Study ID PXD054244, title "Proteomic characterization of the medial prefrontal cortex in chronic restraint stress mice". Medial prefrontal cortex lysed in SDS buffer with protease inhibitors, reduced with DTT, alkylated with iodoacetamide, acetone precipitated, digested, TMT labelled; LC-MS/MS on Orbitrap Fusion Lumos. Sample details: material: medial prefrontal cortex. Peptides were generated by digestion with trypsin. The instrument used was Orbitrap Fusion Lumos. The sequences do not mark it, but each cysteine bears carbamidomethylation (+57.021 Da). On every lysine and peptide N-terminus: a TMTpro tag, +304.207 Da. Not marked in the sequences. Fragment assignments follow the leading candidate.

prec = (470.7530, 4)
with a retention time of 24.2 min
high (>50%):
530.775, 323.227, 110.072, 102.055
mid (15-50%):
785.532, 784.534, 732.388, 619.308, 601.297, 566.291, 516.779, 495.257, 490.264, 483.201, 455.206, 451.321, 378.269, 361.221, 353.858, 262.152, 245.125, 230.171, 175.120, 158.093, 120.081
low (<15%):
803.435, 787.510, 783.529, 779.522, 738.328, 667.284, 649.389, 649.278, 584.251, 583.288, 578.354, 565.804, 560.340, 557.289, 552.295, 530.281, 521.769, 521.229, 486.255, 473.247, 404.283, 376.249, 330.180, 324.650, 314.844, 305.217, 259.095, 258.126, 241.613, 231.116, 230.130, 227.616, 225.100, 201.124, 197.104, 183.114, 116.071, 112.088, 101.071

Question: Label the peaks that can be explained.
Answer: 175.120: y1 +R, 262.152: y2 +S, 361.221: y3 +V, 490.264: y4 +E, 619.308: y5 +E, 732.388: y6 +L, 803.435: y7 +A, 158.093: y1-NH3, 245.125: y2-NH3, 601.297: y5-H2O, 495.257: b6-NH3^2, 530.281: b7-H2O^2, 530.775: b7-NH3^2, 565.804: b8-H2O^2, 566.291: b8-NH3^2, 197.104: int(SH-CO), 225.100: int(SH), 259.095: int(EE), 101.071: imm Q, 102.055: imm E, 110.072: imm H, 112.088: imm R-NH3, 120.081: imm F, 305.217: intact tag

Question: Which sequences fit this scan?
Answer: QFSHTTAALEEVSR [secure]

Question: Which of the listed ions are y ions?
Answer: y1, y2, y3, y4, y5, y6 and y7.